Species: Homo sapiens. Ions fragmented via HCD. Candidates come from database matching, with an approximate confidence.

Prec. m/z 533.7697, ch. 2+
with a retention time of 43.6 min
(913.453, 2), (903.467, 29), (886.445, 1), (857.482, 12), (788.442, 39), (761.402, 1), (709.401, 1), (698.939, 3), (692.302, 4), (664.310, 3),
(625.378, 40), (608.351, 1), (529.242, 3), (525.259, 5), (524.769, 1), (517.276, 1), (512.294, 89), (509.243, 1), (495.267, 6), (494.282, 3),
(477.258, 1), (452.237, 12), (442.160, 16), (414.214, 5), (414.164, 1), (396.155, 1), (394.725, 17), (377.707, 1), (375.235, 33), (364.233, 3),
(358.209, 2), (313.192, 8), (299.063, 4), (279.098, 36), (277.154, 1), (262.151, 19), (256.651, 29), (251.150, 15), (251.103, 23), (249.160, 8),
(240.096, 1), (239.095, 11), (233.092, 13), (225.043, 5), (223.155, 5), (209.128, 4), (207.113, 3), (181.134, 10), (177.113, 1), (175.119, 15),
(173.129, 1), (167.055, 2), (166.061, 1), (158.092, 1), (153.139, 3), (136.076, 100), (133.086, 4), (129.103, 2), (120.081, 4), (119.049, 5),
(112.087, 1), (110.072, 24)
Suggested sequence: YDYLHLSR, 99%
Theoretical neutral mass: 1065.5243 Da | Precursor mass error: +0.5 ppm | Explained intensity: 86% | Source protein: Platelet-activating factor acetylhydrolase IB subunit alpha1 (PAFAH1B3, Q15102) | Position in protein: 191-198 | Protein's organism: Homo sapiens | Precursor neutral mass: 1065.525 Da | Order not fixed by the main ion series: none
Fragment ions: 110.072 immonium H; 112.087 immonium R-NH3; 136.076 immonium Y; 158.092 y1-NH3; 175.119 y1; 223.155 int LH-CO; 249.160 int YL-CO; 251.103 a2; 251.150 int LH; 256.651 y4++; 262.151 y2; 277.154 int YL; 279.098 b2; 313.192 y5++; 358.209 y3-NH3; 364.233 int LHL; 375.235 y3; 394.725 y6++; 414.164 a3; 414.214 int YLH; 442.160 b3; 452.237 y7++; 494.282 y4-H2O; 495.267 y4-NH3; 512.294 y4; 524.769 parent-H2O++; 525.259 parent-NH3++; 529.242 int DYLH; 608.351 y5-NH3; 625.378 y5; 664.310 a5; 692.302 b5; 788.442 y6; 886.445 y7-NH3; 903.467 y7